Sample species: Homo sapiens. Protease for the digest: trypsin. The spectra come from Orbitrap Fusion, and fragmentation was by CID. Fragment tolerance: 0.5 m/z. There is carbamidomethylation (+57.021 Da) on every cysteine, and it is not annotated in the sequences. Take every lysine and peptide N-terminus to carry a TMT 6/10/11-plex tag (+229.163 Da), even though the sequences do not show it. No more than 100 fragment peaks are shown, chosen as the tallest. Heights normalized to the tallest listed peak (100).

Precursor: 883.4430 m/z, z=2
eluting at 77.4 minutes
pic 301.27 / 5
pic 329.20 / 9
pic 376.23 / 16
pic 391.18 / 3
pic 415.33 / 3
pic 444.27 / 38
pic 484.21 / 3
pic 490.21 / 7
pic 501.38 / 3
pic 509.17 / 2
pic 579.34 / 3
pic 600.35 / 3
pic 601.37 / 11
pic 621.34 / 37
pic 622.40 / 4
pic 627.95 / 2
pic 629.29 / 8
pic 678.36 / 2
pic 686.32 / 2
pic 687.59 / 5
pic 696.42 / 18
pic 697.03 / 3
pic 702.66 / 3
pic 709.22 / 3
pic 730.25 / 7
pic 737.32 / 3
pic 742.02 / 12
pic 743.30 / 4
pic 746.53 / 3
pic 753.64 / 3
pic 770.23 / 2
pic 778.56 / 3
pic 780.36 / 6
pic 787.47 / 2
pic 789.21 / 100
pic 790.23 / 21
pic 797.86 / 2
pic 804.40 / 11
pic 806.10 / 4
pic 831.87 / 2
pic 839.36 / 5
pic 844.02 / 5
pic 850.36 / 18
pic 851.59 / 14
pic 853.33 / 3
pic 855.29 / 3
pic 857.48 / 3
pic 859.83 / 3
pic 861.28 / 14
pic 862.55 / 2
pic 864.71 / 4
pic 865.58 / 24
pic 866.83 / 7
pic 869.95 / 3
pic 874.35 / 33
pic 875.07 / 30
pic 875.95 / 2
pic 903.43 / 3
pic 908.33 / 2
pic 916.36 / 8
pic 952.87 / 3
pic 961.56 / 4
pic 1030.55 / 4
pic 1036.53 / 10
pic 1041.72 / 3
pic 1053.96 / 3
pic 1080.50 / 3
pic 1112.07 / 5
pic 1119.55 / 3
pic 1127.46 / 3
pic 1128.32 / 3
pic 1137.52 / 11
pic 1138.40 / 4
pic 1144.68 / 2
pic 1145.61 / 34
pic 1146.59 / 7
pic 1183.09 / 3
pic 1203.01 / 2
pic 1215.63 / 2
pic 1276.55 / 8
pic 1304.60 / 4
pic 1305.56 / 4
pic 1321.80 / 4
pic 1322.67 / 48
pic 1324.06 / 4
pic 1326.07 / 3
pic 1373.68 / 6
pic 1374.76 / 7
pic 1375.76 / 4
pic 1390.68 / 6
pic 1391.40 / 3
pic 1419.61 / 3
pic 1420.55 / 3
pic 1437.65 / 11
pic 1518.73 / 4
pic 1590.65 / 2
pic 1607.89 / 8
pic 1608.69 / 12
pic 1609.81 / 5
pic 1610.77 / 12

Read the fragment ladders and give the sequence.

Given a precursor m/z of 883.4430 and a charge of 2+, the neutral mass equals 1764.871 Da.

The y-ion series, read from the C-terminus, with a start of 19.018 (water plus a proton):
y1 376.23: +357.21 = K(+229.16)
y3 621.34: +245.11 = perhaps M + N (order unknown)
y5 850.36: +229.02 = perhaps D + N, or Q + T (order unknown)
y 1036.53: +186.17 = perhaps W, or A + D, or E + G, or S + V (order unknown)
y 1137.52: +100.99 = T
y 1322.67: +185.15 = perhaps A + N, or G + Q (order unknown)
y 1437.65: +114.98 = D
The gap from the last y ion to the whole peptide (MH+) is 328.23, which corresponds to V with the terminal +229.16

Reading the b ions from the N-terminus, with a proton (1.007) as the start:
b1 329.20: +328.19 = V with the terminal +229.16
b2 444.27: +115.07 = D
b3 501.38: +57.11 = G
b4 629.29: +127.91 = Q
b6 787.47: +158.18 = perhaps A + S, or G + T (order unknown)
b7 916.36: +128.89 = E
b8 1030.55: +114.19 = N
b9 1145.61: +115.06 = D
b10 1276.55: +130.94 = M
b11 1390.68: +114.13 = N
Whole peptide (MH+, less water) minus the last b ion: 357.19 = K(+229.16)

From b 787.47, y 1036.53 and the neutral mass: 57.11 = G

The match is VDGQTGENDMNK (calculated mass 1764.872 Da).

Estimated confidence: secure, 99%
Peaks accounted for: 301.27 [a_1]; 329.20 [b_1]; 376.23 [y_1]; 444.27 [b_2]; 501.38 [b_3]; 601.37 [a_4]; 621.34 [y_3]; 622.40 [y_3 13C]; 629.29 [b_4]; 787.47 [b_6]; 850.36 [y_5]; 874.35 [parent-H2O²⁺]; 916.36 [b_7]; 1030.55 [b_8]; 1036.53 [y_7]; 1119.55 [y_8-H2O]; 1127.46 [b_9-H2O]; 1128.32 [b_9-H2O 13C]; 1137.52 [y_8]; 1138.40 [y_8 13C]; 1145.61 [b_9]; 1146.59 [b_9 13C]; 1276.55 [b_10]; 1304.60 [y_10-H2O]; 1305.56 [y_10-NH3]; 1322.67 [y_10]; 1390.68 [b_11]; 1419.61 [y_11-H2O]; 1437.65 [y_11]